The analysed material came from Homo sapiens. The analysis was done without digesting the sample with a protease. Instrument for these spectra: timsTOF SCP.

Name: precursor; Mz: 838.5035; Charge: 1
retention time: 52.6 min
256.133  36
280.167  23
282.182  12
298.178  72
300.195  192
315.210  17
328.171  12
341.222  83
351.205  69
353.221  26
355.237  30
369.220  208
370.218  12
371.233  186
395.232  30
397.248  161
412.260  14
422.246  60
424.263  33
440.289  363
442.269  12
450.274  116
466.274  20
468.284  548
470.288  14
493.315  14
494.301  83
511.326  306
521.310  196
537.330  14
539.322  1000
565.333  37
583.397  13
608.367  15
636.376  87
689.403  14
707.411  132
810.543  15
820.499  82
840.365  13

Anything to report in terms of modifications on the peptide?
No reportable modification.

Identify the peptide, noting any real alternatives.
1. APSLVAPAL (confidence 0.99)

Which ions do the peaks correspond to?
256.133,b3
280.167,int(PSL-H2O)
282.182,y3-H2O
298.178,int(PSL)
300.195,y3
341.222,a4
351.205,b4-H2O
353.221,y4-H2O
369.220,b4
370.218,b4 13C
371.233,y4
397.248,int(PSLV)
440.289,a5
450.274,b5-H2O
468.284,b5
470.288,y5
511.326,a6
521.310,b6-H2O
539.322,b6
565.333,int(PSLVAP)
583.397,y6
636.376,b7
689.403,b8-H2O
707.411,b8
820.499,parent-H2O

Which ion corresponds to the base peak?
Peak at m/z 539.322, assigned b6: the first 6 residues (APSLVA), charge 1+.

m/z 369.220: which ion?
The peak at m/z 369.220 comes from b4, that is, the first 4 residues (APSL), charge 1+.